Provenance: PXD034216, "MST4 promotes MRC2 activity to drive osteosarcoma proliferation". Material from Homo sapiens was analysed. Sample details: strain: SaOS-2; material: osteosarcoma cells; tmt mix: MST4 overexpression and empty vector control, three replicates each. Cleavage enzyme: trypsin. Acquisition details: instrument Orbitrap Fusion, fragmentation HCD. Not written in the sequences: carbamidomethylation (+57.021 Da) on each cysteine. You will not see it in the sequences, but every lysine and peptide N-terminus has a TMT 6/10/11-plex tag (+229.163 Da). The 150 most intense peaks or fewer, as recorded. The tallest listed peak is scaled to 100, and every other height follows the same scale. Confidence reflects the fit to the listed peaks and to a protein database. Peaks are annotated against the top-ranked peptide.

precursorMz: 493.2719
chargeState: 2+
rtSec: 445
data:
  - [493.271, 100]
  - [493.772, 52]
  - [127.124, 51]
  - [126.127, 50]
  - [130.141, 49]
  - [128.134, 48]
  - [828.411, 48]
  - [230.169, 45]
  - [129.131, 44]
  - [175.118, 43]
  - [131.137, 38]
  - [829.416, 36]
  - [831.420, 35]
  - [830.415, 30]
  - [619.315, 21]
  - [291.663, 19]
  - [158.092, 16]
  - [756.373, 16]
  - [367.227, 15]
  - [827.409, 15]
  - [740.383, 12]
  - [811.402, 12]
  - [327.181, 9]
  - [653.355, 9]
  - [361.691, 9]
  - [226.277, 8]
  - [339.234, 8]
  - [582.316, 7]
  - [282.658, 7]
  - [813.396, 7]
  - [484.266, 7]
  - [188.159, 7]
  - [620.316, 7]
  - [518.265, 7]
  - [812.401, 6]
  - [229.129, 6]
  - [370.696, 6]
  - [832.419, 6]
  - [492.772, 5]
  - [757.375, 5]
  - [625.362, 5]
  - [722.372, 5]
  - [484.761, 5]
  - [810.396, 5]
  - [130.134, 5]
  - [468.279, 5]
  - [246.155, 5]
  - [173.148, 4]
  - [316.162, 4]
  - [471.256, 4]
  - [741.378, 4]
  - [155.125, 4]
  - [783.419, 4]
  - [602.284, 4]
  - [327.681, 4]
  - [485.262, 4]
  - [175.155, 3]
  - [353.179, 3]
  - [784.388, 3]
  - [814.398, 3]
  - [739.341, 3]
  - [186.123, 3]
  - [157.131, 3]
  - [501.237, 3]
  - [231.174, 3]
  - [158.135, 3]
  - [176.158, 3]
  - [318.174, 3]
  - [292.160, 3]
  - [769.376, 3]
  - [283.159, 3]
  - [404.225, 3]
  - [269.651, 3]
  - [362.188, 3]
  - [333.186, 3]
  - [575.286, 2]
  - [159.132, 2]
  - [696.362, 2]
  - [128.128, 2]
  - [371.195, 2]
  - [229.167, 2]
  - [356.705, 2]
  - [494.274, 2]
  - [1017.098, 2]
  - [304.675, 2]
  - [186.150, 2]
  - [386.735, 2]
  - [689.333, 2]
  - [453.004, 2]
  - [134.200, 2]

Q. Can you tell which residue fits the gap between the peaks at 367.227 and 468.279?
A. A residue mass of 101.048, that of threonine (T), matches the observed gap of 101.052.

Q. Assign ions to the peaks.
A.
493.271  parent²⁺
493.772  parent²⁺ 13C
127.124  reporter
126.127  reporter
130.141  reporter
128.134  reporter
230.169  intact tag
129.131  reporter
175.118  y1
131.137  reporter
619.315  y6
158.092  y1-NH3
367.227  b1
740.383  b5
327.181  b4²⁺
653.355  b4
361.691  b5-H2O²⁺
339.234  a1
582.316  b3
484.266  parent-H2O²⁺
620.316  y6 13C
518.265  y5
229.129  y2-NH3
370.696  b5²⁺
625.362  a4
722.372  b5-H2O
484.761  parent-NH3²⁺
130.134  reporter
468.279  b2
246.155  y2
316.162  y3-NH3
602.284  y6-NH3
327.681  b4²⁺ 13C
485.262  parent-NH3²⁺ 13C
501.237  y5-NH3
231.174  intact tag 13C
318.174  b4-H2O²⁺
404.225  y4
333.186  y3
128.128  reporter
371.195  b5²⁺ 13C
494.274  parent²⁺ 13C2

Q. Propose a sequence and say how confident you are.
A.
1. HTNASAR - 99%